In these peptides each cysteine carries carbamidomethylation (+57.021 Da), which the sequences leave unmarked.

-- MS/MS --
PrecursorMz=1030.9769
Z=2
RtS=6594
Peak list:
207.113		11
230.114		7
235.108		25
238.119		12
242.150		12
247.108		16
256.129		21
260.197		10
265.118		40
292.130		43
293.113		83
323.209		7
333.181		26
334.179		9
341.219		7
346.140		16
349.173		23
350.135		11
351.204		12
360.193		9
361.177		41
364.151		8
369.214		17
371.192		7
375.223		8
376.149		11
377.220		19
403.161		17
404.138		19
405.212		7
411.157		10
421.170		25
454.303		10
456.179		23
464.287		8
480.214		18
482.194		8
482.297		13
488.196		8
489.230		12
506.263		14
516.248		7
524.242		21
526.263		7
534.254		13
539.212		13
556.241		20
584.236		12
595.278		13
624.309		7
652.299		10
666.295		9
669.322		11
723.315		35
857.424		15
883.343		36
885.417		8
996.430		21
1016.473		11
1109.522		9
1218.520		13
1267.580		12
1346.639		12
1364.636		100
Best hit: YEYAGIPGTLLCGWMSDK
Posterior probability: 50%
Alternative assignments: YEYAGIPGTLICGWMSDK 50%
Observed mass: 2059.939 Da
Labelled peaks, assuming the first: y3 349.17 | y4 480.21 | y5 666.30 | y6 723.32 | y7 883.34 | y8 996.43 | y9 1109.52 | y11 1267.58 | y12 1364.64 | b2 293.11 | b3 456.18 | b5 584.24 | y12-H2O 1346.64 | a2 265.12 | a5 556.24 | int(PGT-H2O) 238.12 | int(AGI) 242.15 | int(PGT) 256.13 | int(YAG) 292.13 | int(EYA-H2O) 346.14 | int(EYA) 364.15 | int(IPGT) 369.21 | int(CGW) 404.14 | int(YAGI) 405.21 | int(EYAG) 421.17 | int(PGTLL) 482.30

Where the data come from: Sample conditions: organism: Escherichia coli prey with Bdellovibrio bacteriovorus predator; strain: B. bacteriovorus HD100 Δbd0875 on E. coli S17-1; material: empty bdelloplasts enriched by Percoll gradient; genotype: predator deletion of bd0875 (MIDAS adhesin). Digest: trypsin. For these measurements the instrument was Q Exactive and fragmentation was done by HCD.